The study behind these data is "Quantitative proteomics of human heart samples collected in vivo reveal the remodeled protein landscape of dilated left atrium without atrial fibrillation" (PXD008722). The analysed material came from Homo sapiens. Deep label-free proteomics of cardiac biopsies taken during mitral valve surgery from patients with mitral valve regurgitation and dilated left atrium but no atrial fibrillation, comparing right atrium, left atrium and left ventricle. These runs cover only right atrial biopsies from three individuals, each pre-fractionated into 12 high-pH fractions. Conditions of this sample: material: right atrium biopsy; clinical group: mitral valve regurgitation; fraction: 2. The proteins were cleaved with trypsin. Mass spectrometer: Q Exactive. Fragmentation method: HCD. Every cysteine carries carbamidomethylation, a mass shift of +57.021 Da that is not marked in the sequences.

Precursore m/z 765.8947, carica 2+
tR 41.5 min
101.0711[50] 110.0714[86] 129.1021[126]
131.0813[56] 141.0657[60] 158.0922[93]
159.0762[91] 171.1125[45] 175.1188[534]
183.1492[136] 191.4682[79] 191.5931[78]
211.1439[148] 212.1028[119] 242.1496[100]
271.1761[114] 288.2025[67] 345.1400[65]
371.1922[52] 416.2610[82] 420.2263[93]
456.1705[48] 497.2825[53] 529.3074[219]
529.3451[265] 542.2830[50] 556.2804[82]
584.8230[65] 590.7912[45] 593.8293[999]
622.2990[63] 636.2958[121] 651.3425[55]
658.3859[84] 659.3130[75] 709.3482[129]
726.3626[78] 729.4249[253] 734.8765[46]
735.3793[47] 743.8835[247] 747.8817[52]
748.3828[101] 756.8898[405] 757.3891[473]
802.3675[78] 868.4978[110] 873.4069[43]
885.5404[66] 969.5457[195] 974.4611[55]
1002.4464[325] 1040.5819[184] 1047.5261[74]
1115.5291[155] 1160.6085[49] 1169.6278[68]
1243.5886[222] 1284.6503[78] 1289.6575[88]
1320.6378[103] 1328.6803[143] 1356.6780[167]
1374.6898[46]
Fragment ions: 175.12 -> y1+, 288.20 -> y2+, 416.26 -> y3+, 529.35 -> y4+, 658.39 -> y5+, 729.42 -> y6+, 529.31 -> y9++, 593.83 -> y10++, 651.34 -> y11++, 159.08 -> b2+, 345.14 -> b4+, 802.37 -> b8+, 873.41 -> b9+, 1002.45 -> b10+, 1115.53 -> b11+, 1243.59 -> b12+, 622.30 -> b12++, 1356.68 -> b13+, 158.09 -> y1-NH3+, 271.18 -> y2-NH3+, 868.50 -> y7-NH3+, 969.55 -> y8-NH3+, 1040.58 -> y9-NH3+, 1169.63 -> y10-NH3+, 584.82 -> y10-H2O++, 1284.65 -> y11-NH3+, 141.07 -> b2-H2O+, 212.10 -> b3-H2O+, 456.17 -> b5-H2O+, 131.08 -> a2+, 1328.68 -> a13+, 756.89 -> precursor-H2O++, 757.39 -> precursor-NH3++, 242.15 -> int(IQ), 371.19 -> int(EIQ), 101.07 -> imm(Q)
Assignment: GTADEATRAEIQIR
Probability correct: 99%
PTMs: none
Monoisotopic mass: 1529.7798 Da
Share of listed intensity explained: 72%
Bonds covered: 10 of 13
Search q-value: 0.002
From protein: ATP synthase F(1) complex subunit delta, mitochondrial (ATP5F1D, P30049)
Residues: 143-156
Stretches of unproven order: G1-T2, A6-R8